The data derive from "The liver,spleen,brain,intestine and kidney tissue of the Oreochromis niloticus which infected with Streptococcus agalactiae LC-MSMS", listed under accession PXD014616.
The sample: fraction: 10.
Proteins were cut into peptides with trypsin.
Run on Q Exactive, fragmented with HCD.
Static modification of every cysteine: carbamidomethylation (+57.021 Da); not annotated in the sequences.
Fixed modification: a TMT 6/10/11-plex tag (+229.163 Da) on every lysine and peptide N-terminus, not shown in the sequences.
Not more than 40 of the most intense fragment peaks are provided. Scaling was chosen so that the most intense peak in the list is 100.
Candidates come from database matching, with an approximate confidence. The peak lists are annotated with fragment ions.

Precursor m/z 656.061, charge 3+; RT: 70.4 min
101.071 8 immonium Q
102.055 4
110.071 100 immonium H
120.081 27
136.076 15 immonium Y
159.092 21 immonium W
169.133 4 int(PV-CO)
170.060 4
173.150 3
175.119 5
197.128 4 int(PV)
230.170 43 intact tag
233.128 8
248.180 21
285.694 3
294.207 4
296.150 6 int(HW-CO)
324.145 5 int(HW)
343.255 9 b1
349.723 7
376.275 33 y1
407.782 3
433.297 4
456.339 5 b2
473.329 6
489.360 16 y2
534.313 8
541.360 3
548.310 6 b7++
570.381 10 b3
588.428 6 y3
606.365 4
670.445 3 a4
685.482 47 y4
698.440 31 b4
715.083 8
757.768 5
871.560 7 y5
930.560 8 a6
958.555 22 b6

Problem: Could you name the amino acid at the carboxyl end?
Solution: Lysine (K)

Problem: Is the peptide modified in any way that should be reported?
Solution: No, there is none to report.

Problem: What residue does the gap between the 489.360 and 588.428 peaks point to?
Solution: The gap is 99.068, which matches valine (V), residue mass 99.068.

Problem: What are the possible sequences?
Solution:
  LLNQPYHWPVIK (99%)

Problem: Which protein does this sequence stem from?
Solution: Junction plakoglobin a (JUP, I3KRC8), residues 477 to 488.

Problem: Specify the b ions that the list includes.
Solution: b1, b2, b3, b4, b6 and b7.